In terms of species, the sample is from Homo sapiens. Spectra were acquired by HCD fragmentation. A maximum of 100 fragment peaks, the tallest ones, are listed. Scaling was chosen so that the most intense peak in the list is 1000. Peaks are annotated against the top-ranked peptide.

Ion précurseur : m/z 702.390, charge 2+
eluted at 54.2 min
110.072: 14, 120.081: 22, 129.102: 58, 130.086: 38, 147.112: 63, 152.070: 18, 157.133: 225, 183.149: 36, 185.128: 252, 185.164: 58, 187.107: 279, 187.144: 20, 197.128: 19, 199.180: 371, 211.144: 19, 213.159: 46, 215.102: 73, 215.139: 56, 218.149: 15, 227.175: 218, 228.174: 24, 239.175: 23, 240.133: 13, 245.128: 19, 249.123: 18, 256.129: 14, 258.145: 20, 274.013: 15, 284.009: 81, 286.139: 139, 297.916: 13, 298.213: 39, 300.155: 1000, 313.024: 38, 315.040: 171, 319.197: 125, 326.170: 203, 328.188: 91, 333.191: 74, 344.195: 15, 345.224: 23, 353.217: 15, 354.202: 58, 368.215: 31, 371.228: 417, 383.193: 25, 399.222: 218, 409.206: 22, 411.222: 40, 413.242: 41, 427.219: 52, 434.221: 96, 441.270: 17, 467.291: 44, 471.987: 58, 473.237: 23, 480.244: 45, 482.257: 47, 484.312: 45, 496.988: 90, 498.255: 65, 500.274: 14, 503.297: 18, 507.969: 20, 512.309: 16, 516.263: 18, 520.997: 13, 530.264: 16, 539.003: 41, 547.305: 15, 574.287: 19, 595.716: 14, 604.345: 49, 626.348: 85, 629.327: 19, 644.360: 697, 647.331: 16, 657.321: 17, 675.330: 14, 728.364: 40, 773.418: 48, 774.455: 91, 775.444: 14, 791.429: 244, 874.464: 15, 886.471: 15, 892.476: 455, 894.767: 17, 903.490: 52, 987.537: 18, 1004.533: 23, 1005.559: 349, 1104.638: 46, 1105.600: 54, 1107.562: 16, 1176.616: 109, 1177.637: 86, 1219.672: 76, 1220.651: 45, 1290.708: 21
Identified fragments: 147.112: y1 +K, 218.149: y2 +A, 319.197: y3 +T, 434.221: y4 +D, 547.305: y5 +L, 644.360: y6 +P, 791.429: y7 +F, 892.476: y8 +T, 1005.559: y9 +I, 1104.638: y10 +V, 185.128: b2 +LA, 300.155: b3 +D, 399.222: b4 +V, 512.309: b5 +I, 129.102: y1-H2O, 130.086: y1-NH3, 626.348: y6-H2O, 773.418: y7-H2O, 874.464: y8-H2O, 987.537: y9-H2O, 157.133: a2, 371.228: a4, 484.312: a5, 183.149: internal-PL-CO, 185.164: internal-VI-CO, 187.107: internal-DV-CO, 187.144: internal-IT-CO, 197.128: internal-IT-H2O, 211.144: internal-PL, 213.159: internal-VI, 215.102: internal-DV, 215.139: internal-IT, 245.128: internal-FP, 249.123: internal-TF, 286.139: internal-ADV, 326.170: internal-PLD, 328.188: internal-DVI, 427.219: internal-PLDT, 473.237: internal-FPLD, 498.255: internal-PLDTA, 120.081: imm(F)
Hits:
  LADVITFPLDTAK 0.99
Mods: none
Matched intensity: 68%
Source protein: Mitochondrial brown fat uncoupling protein 1 (UCP1, P25874)
Protein positions: 26-38
Taxon: Homo sapiens
Measured neutral mass: 1402.765 Da
Order not shown by the fragments: L1-A2